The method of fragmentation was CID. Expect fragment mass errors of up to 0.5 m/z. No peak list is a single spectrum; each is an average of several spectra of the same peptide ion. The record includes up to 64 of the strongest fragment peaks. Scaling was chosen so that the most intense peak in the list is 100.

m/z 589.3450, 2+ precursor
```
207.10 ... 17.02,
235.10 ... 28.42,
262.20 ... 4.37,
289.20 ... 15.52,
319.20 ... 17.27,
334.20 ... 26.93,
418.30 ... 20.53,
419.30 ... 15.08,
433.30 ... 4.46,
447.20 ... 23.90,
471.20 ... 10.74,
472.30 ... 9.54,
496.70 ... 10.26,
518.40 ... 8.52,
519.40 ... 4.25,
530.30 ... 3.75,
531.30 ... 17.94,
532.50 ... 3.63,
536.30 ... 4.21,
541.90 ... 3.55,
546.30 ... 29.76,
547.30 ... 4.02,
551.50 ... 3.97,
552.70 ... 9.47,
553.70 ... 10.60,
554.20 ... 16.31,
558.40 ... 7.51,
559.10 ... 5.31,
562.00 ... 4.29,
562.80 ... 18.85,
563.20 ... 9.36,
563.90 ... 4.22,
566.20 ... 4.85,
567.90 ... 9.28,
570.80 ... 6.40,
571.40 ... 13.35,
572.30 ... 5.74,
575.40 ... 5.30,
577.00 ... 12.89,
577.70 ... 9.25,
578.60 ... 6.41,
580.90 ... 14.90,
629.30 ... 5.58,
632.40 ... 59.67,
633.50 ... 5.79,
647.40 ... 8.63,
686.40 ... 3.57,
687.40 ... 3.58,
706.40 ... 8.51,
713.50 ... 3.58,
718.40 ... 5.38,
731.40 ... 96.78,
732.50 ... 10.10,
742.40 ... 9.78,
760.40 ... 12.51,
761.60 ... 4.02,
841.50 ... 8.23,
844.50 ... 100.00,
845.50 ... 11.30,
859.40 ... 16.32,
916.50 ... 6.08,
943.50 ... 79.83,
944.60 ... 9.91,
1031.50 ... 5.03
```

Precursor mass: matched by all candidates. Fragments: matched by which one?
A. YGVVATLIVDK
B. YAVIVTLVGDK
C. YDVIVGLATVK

Answer: B (YAVIVTLVGDK).

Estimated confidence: 99%
Ion assignments: 262.20 is y2 +DK | 319.20 is y3 +G | 418.30 is y4 +V | 531.30 is y5 +L | 632.40 is y6 +T | 731.40 is y7 +V | 844.50 is y8 +I | 943.50 is y9 +V | 235.10 is b2 +YA | 334.20 is b3 +V | 447.20 is b4 +I | 546.30 is b5 +V | 647.40 is b6 +T | 760.40 is b7 +L | 859.40 is b8 +V | 916.50 is b9 +G | 1031.50 is b10 +D | 713.50 is y7-H2O | 629.30 is b6-H2O | 742.40 is b7-H2O | 841.50 is b8-H2O | 207.10 is a2 | 547.30 is b5 isotope | 633.50 is y6 isotope | 732.50 is y7 isotope | 761.60 is b7 isotope | 845.50 is y8 isotope | 944.60 is y9 isotope